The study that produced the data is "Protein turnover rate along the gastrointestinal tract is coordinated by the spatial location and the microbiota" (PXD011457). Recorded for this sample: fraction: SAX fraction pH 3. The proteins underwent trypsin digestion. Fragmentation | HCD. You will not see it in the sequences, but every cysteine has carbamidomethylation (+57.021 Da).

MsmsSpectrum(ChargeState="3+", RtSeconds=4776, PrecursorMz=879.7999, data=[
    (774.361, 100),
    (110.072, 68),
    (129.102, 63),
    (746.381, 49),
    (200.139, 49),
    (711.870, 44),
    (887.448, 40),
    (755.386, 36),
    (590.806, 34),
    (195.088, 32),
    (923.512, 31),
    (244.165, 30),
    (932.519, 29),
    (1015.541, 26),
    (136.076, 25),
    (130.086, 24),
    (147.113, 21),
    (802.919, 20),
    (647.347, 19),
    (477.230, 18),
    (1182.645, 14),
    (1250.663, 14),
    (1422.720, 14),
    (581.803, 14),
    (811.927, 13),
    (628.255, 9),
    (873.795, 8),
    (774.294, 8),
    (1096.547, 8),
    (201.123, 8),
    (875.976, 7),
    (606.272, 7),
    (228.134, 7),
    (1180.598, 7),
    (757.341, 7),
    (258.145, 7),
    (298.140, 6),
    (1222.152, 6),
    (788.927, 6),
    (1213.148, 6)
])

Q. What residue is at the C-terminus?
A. Lysine [K].

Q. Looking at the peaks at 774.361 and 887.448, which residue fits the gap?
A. A gap of 113.087 fits leucine or isoleucine (L/I), residue mass 113.084.

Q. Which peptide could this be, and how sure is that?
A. HGTALQRSLSELESLKLPAESNEK
Est. probability: 0.99
Next best: none in contention

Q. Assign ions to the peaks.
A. 110.072 -> imm H, 129.102 -> y1-H2O, 130.086 -> y1-NH3, 147.113 -> y1, 195.088 -> b2, 201.123 -> int. SL, 258.145 -> y2-H2O, 298.140 -> int. PAE, 477.230 -> y4, 581.803 -> b11-H2O 2+, 590.806 -> b11 2+, 606.272 -> y5, 628.255 -> int. PAESNE, 647.347 -> b12 2+, 711.870 -> b13 2+, 746.381 -> b14-H2O 2+, 755.386 -> b14 2+, 757.341 -> y7-NH3, 774.361 -> y7, 802.919 -> b15-H2O 2+, 811.927 -> b15 2+, 873.795 -> p-H2O 3+, 875.976 -> b16 2+, 887.448 -> y8, 923.512 -> b17-H2O 2+, 932.519 -> b17 2+, 1015.541 -> y9, 1180.598 -> b11, 1213.148 -> y22-H2O 2+, 1222.152 -> y22 2+, 1250.663 -> y23 2+, 1422.720 -> b13